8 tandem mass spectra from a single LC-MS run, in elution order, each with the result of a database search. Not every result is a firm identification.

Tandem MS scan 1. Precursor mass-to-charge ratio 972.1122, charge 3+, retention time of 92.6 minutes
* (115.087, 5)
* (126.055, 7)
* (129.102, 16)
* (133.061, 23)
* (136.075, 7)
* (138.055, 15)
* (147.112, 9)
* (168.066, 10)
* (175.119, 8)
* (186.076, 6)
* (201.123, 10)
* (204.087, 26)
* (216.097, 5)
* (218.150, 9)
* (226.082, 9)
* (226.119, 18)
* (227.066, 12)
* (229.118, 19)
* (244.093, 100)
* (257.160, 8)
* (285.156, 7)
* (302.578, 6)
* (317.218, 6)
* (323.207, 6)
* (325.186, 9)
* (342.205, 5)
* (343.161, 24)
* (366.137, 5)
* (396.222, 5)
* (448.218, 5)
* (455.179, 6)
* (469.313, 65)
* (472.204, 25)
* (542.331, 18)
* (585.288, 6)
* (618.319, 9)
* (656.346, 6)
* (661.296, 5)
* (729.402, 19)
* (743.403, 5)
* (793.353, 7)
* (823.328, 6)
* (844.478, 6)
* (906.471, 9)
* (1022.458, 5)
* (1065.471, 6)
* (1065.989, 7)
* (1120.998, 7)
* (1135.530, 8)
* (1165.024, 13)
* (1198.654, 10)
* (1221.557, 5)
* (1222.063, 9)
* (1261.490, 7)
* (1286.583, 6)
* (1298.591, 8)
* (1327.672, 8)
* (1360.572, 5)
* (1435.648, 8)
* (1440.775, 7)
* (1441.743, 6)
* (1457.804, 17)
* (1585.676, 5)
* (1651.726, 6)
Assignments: 147.112 (y1 +K); 218.150 (y2 +A); 317.218 (y3 +V); 542.331 (y5 +PQ); 743.403 (y7 +SN); 906.471 (y8 +Y); 1135.530 (y10 +ND); 1298.591 (y11 +Y); 1435.648 (y12 +H); 1651.726 (y14 +SE); 1065.471 (y18^2); 1165.024 (y20^2 +AQ); 1221.557 (y21^2 +I); 244.093 (b2 +DQ); 343.161 (b3 +V); 472.204 (b4 +E); 585.288 (b5 +I); 129.102 (y1-18); 201.123 (y2-17); 1120.998 (y19-17^2); 226.082 (b2-18); 227.066 (b2-17); 455.179 (b4-17); 216.097 (a2); 226.119 (int(PQ)); 229.118 (int(VE)); 325.186 (int(PQV)); 396.222 (int(PQVA)); 136.075 (immonium Y); 1222.063 (y21^2 M+1)
Top hit: DQVEIAQSYDISEHYNDYSNPQVAK picked at isotope +1
ID confidence: 0.99
Formula: C126H185N33O47
Calculated monoisotopic mass: 2912.3101 Da
Explained intensity: 53%
Bond coverage: 15 of 24

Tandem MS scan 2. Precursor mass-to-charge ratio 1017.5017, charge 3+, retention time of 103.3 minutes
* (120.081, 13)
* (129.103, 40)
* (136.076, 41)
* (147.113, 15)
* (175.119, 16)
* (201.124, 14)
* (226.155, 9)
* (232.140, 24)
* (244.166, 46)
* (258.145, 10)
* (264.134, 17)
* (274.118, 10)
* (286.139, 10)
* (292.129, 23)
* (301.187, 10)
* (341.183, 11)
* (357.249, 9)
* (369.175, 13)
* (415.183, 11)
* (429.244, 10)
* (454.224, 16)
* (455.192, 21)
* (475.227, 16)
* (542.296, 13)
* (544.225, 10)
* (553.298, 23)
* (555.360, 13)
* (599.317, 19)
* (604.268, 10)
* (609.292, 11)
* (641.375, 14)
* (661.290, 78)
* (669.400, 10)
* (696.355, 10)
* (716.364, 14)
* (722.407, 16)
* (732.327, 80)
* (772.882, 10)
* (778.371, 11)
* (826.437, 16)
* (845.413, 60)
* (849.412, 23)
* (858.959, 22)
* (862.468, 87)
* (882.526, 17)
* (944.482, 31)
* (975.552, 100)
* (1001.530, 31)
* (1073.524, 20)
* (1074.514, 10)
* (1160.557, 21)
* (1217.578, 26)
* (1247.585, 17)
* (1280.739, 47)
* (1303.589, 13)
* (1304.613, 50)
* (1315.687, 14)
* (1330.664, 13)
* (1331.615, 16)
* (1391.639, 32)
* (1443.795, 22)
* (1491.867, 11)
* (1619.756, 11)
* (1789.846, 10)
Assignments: 175.119 (y1 +R); 232.140 (y2 +G); 475.227 (y4 +NE); 604.268 (y5 +E); 661.290 (y6 +G); 732.327 (y7 +A); 845.413 (y8 +I); 944.482 (y9 +V); 1073.524 (y10 +E); 1160.557 (y11 +S); 1247.585 (y12 +S); 1304.613 (y13 +G); 1391.639 (y14 +S); 1619.756 (y16 +DL); 429.244 (b5); 778.371 (b8 +YAD); 849.412 (b9 +A); 1217.578 (b13); 609.292 (b13^2); 1330.664 (b14 +I); 772.882 (b16^2 +VD); 201.124 (int(LS)); 258.145 (int(LSG)); 369.175 (int(PDGV)); 136.076 (immonium Y)
Top hit: GKGSVYADAPDGVIVDLSGSSEVIAGENEGR picked at isotope +2
ID confidence: 0.99
Formula: C128H206N36O50
Calculated monoisotopic mass: 3047.4684 Da
Explained intensity: 44%
Bond coverage: 20 of 30

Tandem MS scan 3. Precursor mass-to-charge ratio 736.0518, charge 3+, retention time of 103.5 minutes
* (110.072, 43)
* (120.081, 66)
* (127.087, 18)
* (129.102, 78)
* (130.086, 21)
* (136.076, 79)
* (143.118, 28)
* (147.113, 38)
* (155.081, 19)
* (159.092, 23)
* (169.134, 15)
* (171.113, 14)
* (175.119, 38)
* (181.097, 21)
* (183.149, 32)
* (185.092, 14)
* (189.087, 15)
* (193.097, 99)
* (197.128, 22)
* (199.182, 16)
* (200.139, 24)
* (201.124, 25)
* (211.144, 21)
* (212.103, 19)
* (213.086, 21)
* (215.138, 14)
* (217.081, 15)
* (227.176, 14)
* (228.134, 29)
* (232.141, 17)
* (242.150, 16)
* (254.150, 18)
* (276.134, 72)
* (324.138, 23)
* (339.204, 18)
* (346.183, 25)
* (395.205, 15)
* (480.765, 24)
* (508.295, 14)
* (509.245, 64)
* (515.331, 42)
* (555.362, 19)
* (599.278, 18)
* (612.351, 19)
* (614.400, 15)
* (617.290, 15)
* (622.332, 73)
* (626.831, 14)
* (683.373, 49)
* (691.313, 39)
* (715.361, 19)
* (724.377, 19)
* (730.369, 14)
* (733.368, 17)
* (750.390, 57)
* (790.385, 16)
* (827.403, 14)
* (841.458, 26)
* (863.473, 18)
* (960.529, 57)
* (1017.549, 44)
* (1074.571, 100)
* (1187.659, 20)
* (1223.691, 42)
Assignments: 175.119 (y1 +R); 232.141 (y2 +G); 346.183 (y3 +N); 509.245 (y4 +Y); 622.332 (y5 +I); 750.390 (y6 +Q); 863.473 (y7 +L); 960.529 (y8 +P); 480.765 (y8^2); 1017.549 (y9 +G); 1074.571 (y10 +G); 1187.659 (y11 +I); 189.087 (b2 +ST); 617.290 (b6); 730.369 (b7 +I); 733.368 (y6-17); 599.278 (b6-18); 212.103 (int(GGP)); 228.134 (int(IGG)); 339.204 (int(PLQ)); 136.076 (immonium Y)
Top hit: STQNSVIASEIGGPLQIYNGR picked at isotope +2
ID confidence: 0.99
Formula: C94H154N28O33
Calculated monoisotopic mass: 2203.1233 Da
Explained intensity: 39%
Bond coverage: 14 of 20

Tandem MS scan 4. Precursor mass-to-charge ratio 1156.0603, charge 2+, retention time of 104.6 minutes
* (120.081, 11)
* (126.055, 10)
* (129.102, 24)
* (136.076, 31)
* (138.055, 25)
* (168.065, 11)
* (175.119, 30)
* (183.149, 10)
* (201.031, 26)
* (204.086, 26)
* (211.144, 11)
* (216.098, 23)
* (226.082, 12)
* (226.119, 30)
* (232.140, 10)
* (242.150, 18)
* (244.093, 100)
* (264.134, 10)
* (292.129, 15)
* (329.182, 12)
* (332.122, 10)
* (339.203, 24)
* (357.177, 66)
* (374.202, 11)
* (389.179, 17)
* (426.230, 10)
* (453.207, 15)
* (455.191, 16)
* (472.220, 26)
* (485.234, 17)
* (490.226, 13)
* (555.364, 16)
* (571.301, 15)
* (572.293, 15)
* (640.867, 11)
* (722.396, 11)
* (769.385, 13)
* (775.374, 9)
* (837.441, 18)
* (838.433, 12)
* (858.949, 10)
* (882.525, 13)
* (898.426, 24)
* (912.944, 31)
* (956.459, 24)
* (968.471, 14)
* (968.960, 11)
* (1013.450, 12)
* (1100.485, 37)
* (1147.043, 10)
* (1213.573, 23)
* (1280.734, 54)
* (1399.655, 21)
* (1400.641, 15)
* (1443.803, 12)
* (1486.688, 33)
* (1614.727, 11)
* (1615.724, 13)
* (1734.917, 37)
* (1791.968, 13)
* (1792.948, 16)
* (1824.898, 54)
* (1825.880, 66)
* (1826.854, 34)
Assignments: 175.119 (y1 +R); 453.207 (y3 +YD); 769.385 (y6 +STK); 898.426 (y7 +E); 1013.450 (y8 +D); 1100.485 (y9 +S); 1213.573 (y10 +L); 1399.655 (y11 +W); 1486.688 (y12 +S); 1614.727 (y13 +Q); 1824.898 (y15 +PL); 912.944 (y15^2); 244.093 (b2 +NE); 357.177 (b3 +L); 485.234 (b4 +Q); 968.471 (y16-17^2); 226.082 (b2-18); 216.098 (a2); 329.182 (a3); 183.149 (int(PL-28)); 211.144 (int(PL)); 226.119 (int(QP)); 242.150 (int(LQ)); 339.203 (int(LQP)); 136.076 (immonium Y); 1615.724 (y13 M+1)
Top hit: NELQPLQSWLSDESTKYDR picked at isotope +2
ID confidence: 0.99
Formula: C100H153N27O36
Calculated monoisotopic mass: 2308.0972 Da
Explained intensity: 50%
Bond coverage: 13 of 18

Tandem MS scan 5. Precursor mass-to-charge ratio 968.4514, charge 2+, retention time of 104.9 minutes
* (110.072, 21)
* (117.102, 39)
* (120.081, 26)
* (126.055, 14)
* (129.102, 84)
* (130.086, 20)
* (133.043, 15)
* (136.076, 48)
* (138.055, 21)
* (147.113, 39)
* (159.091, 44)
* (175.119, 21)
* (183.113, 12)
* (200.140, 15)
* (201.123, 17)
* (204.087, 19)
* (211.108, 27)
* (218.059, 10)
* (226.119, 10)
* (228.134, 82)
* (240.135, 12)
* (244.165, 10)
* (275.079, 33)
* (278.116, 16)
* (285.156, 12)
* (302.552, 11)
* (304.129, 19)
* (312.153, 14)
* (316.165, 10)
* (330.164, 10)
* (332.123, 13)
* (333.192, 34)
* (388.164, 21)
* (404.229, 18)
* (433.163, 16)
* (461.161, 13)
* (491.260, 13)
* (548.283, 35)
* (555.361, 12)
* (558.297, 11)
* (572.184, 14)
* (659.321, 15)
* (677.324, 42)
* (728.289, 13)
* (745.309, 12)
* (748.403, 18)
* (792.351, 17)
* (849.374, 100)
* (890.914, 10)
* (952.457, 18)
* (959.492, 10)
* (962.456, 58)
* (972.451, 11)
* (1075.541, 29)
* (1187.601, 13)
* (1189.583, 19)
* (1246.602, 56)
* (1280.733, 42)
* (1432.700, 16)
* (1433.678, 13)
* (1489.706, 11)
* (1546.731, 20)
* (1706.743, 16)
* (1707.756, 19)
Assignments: 147.113 (y1 +K); 333.192 (y2 +W); 404.229 (y3 +A); 491.260 (y4 +S); 548.283 (y5 +G); 677.324 (y6 +E); 792.351 (y7 +D); 849.374 (y8 +G); 962.456 (y9 +L); 1075.541 (y10 +L); 1189.583 (y11 +N); 1246.602 (y12 +G); 1489.706 (y14 +GW); 1546.731 (y15 +G); 1706.743 (y16 +C[Carbamidomethyl]); 228.134 (b2 +VQ); 388.164 (b3 +C[Carbamidomethyl]); 745.309 (b7); 129.102 (y1-18); 130.086 (y1-17); 316.165 (y2-17); 659.321 (y6-18); 211.108 (b2-17); 200.140 (a2); 218.059 (int(C[Carbamidomethyl]G)); 275.079 (int(C[Carbamidomethyl]GG)); 285.156 (int(GNL)); 461.161 (int(C[Carbamidomethyl]GGW)); 133.043 (immonium C(cam)); 159.091 (immonium W); 1707.756 (y16 M+1)
Top hit: VQC[Carbamidomethyl]GGWGNLLGDEGSAWK picked at isotope +2
ID confidence: 0.99
Formula: C84H124N24O27S
Calculated monoisotopic mass: 1932.8788 Da
Explained intensity: 62%
Bond coverage: 15 of 17

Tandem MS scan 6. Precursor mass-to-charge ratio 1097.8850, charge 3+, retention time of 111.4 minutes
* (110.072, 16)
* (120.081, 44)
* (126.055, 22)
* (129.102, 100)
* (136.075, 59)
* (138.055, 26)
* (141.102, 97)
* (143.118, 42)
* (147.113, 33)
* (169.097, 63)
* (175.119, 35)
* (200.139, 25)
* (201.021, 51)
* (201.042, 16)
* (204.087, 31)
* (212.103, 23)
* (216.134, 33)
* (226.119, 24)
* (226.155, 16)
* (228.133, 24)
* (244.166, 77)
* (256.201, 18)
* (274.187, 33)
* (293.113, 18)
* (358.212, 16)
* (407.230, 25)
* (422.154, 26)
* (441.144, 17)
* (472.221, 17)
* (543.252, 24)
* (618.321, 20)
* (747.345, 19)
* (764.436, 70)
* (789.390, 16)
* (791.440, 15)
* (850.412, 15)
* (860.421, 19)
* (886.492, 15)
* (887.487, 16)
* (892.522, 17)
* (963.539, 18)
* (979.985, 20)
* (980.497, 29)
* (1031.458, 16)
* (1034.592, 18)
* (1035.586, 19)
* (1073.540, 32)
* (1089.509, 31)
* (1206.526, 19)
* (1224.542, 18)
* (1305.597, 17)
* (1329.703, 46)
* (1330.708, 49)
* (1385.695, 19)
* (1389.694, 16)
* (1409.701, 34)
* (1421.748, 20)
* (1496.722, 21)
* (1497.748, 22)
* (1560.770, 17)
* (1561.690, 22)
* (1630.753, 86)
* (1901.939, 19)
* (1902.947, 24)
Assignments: 147.113 (y1 +K); 244.166 (y2 +P); 407.230 (y3 +Y); 764.436 (y6 +PIF); 892.522 (y7 +K); 1034.592 (y9 +AA); 1421.748 (y12 +NC[Carbamidomethyl]L); 1560.770 (y27^2); 169.097 (b2 +AP); 543.252 (b5 +PNY); 747.345 (b7 +GF); 860.421 (b8 +I); 129.102 (y1-18); 226.155 (y2-18); 141.102 (a2); 358.212 (int(PIF)); 120.081 (immonium F); 136.075 (immonium Y); 1035.586 (y9 M+1)
Top hit: APPNYGFITYETQTGVQNC[Carbamidomethyl]LAAKPIFYPK picked at isotope +3
ID confidence: 0.80

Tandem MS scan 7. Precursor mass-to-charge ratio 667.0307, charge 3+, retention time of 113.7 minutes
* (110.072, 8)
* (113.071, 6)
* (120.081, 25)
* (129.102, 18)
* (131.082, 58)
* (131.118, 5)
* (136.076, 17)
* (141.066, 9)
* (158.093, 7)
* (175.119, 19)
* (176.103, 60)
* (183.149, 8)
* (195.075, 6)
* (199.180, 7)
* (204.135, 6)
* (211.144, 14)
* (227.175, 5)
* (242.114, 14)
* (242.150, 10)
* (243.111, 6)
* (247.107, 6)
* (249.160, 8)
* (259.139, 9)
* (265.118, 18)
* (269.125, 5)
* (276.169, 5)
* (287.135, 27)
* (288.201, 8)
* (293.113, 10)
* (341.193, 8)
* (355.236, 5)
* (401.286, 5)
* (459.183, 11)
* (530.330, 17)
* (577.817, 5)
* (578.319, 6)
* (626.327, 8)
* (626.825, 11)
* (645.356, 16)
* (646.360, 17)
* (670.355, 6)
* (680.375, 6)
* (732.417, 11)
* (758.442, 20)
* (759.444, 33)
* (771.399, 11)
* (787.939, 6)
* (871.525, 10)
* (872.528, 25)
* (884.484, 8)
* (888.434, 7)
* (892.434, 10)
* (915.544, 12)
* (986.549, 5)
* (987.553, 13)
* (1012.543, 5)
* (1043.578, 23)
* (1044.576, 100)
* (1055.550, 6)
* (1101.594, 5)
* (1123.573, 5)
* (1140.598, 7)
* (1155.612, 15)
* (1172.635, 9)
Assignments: 204.135 (y2 +GK); 341.193 (y3 +H); 670.355 (y6 +SEL); 771.399 (y7 +T); 884.484 (y8 +L); 1012.543 (y9 +Q); 1140.598 (y10 +Q); 732.417 (y13^2 +PLI); 293.113 (b2 +EY); 129.102 (y1-18); 1123.573 (y10-17); 787.939 (y14-17^2); 265.118 (a2); 110.072 (immonium H); 136.076 (immonium Y)
Top hit: EYIQPLIQQLTSELHGK picked at isotope +2
ID confidence: 0.90
Formula: C90H145N23O28
Calculated monoisotopic mass: 1996.0629 Da
Explained intensity: 17%
Bond coverage: 9 of 16

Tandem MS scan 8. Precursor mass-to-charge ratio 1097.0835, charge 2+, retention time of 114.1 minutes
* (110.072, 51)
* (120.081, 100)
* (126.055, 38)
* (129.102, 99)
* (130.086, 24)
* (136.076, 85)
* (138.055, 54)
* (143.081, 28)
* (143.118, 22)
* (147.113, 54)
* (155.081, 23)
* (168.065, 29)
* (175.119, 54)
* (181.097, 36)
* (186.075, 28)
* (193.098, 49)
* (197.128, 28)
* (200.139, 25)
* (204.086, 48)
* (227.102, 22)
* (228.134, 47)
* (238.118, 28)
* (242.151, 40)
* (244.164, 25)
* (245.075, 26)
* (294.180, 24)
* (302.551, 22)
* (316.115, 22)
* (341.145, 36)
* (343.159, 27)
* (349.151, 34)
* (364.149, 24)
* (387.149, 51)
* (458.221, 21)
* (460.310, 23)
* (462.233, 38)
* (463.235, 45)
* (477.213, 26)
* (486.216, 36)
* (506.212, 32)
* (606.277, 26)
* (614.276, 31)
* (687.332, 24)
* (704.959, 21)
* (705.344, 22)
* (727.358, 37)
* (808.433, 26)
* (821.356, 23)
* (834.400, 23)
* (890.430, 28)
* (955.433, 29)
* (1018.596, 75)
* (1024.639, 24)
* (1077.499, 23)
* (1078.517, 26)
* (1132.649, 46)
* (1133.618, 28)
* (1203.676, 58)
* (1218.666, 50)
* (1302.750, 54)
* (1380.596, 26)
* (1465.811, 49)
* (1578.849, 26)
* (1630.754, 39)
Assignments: 147.113 (y1 +K); 460.310 (y4 +TLV); 1018.596 (y9); 1132.649 (y10 +N); 1203.676 (y11 +A); 1302.750 (y12 +V); 1465.811 (y13 +Y); 143.081 (b2 +AA); 387.149 (b4 +ED); 486.216 (b5 +V); 614.276 (b6 +Q); 727.358 (b7 +L); 890.430 (b8 +Y); 129.102 (y1-18); 130.086 (y1-17); 316.115 (int(AED)); 349.151 (int(NAY)); 462.233 (int(INAY)); 136.076 (immonium Y)
Top hit: AAEDVQLYVANPINAYTLVK picked at isotope +1
ID confidence: 0.99
Formula: C100H158N24O31
Calculated monoisotopic mass: 2191.1525 Da
Explained intensity: 37%
Bond coverage: 11 of 19

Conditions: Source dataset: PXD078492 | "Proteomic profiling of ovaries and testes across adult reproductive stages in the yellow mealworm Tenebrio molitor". Source organism: Tenebrio molitor. Recorded for this sample: material: ovary; time: 1 days post-eclosion. The proteins had been digested by trypsin. Spectra were recorded on Q Exactive HF using HCD fragmentation.